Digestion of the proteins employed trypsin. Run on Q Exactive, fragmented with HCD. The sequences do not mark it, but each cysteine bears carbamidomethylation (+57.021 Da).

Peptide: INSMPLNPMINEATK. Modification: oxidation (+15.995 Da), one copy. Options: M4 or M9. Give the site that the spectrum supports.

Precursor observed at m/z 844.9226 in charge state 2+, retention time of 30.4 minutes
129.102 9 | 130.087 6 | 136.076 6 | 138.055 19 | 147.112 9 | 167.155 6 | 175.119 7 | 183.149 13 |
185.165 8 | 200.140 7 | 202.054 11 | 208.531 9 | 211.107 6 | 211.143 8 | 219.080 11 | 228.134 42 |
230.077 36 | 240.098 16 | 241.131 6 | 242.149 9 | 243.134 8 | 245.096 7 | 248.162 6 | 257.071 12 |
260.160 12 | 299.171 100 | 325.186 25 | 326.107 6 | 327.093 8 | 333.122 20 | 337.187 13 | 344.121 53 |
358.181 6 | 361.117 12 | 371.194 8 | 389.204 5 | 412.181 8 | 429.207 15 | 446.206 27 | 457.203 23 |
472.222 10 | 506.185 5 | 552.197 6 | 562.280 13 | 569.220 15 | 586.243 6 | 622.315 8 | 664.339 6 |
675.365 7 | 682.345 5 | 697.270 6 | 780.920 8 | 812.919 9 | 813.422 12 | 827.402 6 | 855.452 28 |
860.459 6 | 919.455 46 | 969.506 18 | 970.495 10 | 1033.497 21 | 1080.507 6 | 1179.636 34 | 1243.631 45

The peptide is INSMPLNPM[+15.9949]INEATK, with the modification on M9. M9 accounts for b4 at 446.206, y8 at 919.455 and y11 at 1243.631, which M4 cannot do.

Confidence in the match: probable
Other candidates: INSMPINPM[+15.9949]INEATK [outside chance]
Peak assignments under the best match: y1 147.11, y2 248.16, y5 562.28, y6 675.37, y8 919.46, y9 1033.50, y11 1243.63, y11^2 622.32, b2 228.13, b4 446.21, y1-H2O 129.10, y1-NH3 130.09, y8-CH4SO 855.45, y11-CH4SO 1179.64, b2-NH3 211.11, a2 200.14, precursor-CH4SO^2 812.92, int. PLN 325.19, int. NSM 333.12, int. PM[+15.9949]I 358.18, int. LNPM[+15.9949] 472.22, precursor-CH4SO^2 isotope 813.42